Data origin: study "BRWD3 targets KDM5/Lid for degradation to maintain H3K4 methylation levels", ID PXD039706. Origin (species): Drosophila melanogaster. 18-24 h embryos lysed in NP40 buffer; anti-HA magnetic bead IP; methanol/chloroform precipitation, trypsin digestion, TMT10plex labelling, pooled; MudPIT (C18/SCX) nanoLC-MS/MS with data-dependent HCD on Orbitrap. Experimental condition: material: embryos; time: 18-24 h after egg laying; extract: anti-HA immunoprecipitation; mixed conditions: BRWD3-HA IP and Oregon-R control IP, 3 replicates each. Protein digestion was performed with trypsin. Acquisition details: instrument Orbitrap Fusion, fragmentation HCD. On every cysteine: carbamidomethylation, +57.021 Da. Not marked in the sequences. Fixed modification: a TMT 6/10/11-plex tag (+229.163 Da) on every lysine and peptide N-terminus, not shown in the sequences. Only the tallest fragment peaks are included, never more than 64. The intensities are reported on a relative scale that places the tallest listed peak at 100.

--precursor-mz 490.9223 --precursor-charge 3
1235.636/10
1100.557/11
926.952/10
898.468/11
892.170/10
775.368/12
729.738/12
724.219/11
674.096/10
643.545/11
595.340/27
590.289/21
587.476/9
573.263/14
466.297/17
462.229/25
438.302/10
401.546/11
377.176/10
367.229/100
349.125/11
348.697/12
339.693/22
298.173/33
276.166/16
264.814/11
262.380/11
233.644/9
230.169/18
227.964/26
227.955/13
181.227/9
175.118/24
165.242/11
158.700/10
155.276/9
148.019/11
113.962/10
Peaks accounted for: 175.118 is y1 +R; 276.166 is y2 +T; 462.229 is y4 +GE; 590.289 is y5 +Q; 775.368 is y7 +NA; 367.229 is b1 +H; 466.297 is b2 +V; 595.340 is b3 +E; 298.173 is b3^2; 348.697 is b4^2 +T; 573.263 is y5-NH3; 339.693 is b4-H2O^2; 438.302 is a2; 230.169 is whole tag
Potential peptides: {"HVETNAQGETR": "secure"}
Molecular formula: C57[13C]4H100N19[15N]O22
Mass error: +1.7 ppm
Backbone bonds with an ion: 8 of 10
From protein: Gelsolin (Gel, Q07171)
Residues: 183-193
Stretches of unproven order: N5-A6, G8-E9